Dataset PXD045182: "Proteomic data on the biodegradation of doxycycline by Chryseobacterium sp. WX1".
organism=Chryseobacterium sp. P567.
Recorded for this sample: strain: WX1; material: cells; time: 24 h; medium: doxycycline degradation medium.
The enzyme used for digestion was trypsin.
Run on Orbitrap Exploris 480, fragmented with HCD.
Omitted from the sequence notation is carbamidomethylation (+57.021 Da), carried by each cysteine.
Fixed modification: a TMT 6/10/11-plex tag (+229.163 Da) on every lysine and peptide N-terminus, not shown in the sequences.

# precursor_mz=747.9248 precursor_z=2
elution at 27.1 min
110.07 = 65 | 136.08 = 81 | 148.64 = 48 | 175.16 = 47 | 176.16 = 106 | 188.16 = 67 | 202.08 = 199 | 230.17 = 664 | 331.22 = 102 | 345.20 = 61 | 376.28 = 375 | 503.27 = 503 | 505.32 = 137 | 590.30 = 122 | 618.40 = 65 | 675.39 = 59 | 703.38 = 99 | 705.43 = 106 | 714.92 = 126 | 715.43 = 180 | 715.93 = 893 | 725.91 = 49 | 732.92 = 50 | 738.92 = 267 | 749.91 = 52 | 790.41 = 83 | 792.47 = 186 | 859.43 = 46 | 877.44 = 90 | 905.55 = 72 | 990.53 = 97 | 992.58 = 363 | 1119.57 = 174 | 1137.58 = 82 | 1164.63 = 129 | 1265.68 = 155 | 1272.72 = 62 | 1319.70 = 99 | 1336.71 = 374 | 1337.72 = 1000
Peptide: TGDSLSSLEK
Confidence: confident
Backbone bonds with an ion: 8 of 9; From protein: Elongation factor G (fusA, A0A411DPR5)
Peak labels:
376.28: y1 +K
505.32: y2 +E
618.40: y3 +L
705.43: y4 +S
792.47: y5 +S
905.55: y6 +L
992.58: y7 +S
1164.63: y9 +GD
331.22: b1 +T
503.27: b3 +GD
590.30: b4 +S
703.38: b5 +L
790.41: b6 +S
877.44: b7 +S
990.53: b8 +L
1119.57: b9 +E
859.43: b7-H2O
675.39: a5
738.92: precursor-H2O 2+
230.17: cleaved tag